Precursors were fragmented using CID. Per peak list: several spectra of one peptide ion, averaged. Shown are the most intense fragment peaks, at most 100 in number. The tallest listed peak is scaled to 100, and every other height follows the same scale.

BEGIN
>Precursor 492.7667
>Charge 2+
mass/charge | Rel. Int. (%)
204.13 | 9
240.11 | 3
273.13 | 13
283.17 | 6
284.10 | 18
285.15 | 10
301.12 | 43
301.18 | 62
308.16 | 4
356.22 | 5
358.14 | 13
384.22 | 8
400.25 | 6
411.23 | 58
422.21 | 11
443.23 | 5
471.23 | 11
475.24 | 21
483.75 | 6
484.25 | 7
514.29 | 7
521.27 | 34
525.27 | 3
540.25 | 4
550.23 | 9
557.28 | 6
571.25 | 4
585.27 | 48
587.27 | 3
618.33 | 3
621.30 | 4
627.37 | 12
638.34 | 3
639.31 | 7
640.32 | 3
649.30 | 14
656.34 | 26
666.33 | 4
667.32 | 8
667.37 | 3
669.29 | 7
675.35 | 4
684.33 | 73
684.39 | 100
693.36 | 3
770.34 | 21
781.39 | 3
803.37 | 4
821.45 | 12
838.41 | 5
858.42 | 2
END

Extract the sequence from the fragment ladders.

With m/z 492.7667 and charge 2+, the precursor has a neutral mass of 983.519 Da.

From the C-terminus, the y series, with water plus one proton (19.018) as its origin:
y2 204.13: +185.11 = a gap (could be G + K, in either order)
y3 301.18: +97.05 = P
y4 400.25: +99.07 = V
y5 514.29: +114.04 = N
y6 627.37: +113.08 = L/I
y7 684.39: +57.02 = G
y8 821.45: +137.06 = H
Step from the last y ion to MH+: 163.08 = Y

For the b series, read from the N-terminus and start from a proton (1.007):
b2 301.12: +300.11 = a gap (could be H + Y, or N + W, in either order)
b3 358.14: +57.02 = G
b4 471.23: +113.09 = L/I
b5 585.27: +114.04 = N
b6 684.33: +99.06 = V
b7 781.39: +97.06 = P
b8 838.41: +57.02 = G
End of the b ladder to MH+ - H2O: 128.11 = K

The match is the peptide YHGLNVPGK. Its calculated mass is 983.519 Da. The steps do not tell L from I, so the letters chosen there are not shown by the ladders.

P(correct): 0.99
Matched peaks: y2 (204.13); a2 (273.13); y3-H2O (283.17); GLN internal (285.15); b2 (301.12); y3 (301.18); HGL internal (308.16); b3 (358.14); GLNV internal (384.22); y4 (400.25); y8(2+) (411.23); HGLN internal (422.21); a4 (443.23); b4 (471.23); precursor-H2O(2+) (483.75); precursor-NH3(2+) (484.25); y5 (514.29); a5 (557.28); b5 (585.27); y6 (627.37); a6 (656.34); b6-H2O (666.33); y7-NH3 (667.37); b6 (684.33); y7 (684.39); b7 (781.39); y8 (821.45); b8 (838.41)